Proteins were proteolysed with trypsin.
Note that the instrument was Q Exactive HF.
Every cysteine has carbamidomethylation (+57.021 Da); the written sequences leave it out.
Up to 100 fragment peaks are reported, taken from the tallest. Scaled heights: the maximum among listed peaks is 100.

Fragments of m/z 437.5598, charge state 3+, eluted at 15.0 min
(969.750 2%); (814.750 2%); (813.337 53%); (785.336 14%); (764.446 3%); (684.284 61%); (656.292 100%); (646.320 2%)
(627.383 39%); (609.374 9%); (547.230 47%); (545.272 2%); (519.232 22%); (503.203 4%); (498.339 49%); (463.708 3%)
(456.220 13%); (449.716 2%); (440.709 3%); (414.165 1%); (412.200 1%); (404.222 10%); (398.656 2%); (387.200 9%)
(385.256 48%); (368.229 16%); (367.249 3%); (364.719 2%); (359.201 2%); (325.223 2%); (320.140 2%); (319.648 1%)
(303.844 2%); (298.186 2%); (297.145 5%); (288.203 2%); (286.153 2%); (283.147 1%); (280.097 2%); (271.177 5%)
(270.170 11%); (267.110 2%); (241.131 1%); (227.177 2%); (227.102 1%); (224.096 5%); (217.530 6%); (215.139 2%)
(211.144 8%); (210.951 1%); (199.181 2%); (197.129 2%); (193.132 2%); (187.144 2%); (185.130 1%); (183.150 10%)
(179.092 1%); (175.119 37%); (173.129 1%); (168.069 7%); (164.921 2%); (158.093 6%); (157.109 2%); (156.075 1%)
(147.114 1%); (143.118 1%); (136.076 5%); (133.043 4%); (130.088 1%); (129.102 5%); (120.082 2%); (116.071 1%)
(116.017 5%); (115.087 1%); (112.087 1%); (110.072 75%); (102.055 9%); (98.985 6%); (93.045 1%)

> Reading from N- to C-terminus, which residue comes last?
It is arginine (R).

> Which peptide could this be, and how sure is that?
RETCHELPIR
Posterior probability: 99%

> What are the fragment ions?
y1 175.119
y2 288.203
y3 385.256
y3++ 193.132
y4 498.339
y5 627.383
y6 764.446
b2 286.153
b3 387.200
b4 547.230
b5 684.284
b6 813.337
b7++ 463.708
y1-H2O 157.109
y1-NH3 158.093
y2-NH3 271.177
y3-H2O 367.249
y3-NH3 368.229
y5-H2O 609.374
b6-NH3++ 398.656
a3 359.201
a4 519.232
a5 656.292
a6 785.336
int LP-CO 183.150
int LP 211.144
int HE 267.110
Imm-E 102.055
Imm-H 110.072
Imm-R-NH3 112.087
Imm-C(cam) 133.043

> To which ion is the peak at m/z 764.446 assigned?
m/z 764.446 is labelled y6, which refers to the last 6 residues (HELPIR), charge 1+.

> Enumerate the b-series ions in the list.
b2, b3, b4, b5, b6 and b7.

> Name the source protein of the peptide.
Collagen alpha-1(IX) chain (Col9a1, Q05722), residues 249 to 258.

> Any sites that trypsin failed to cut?
1, C-terminal to R1.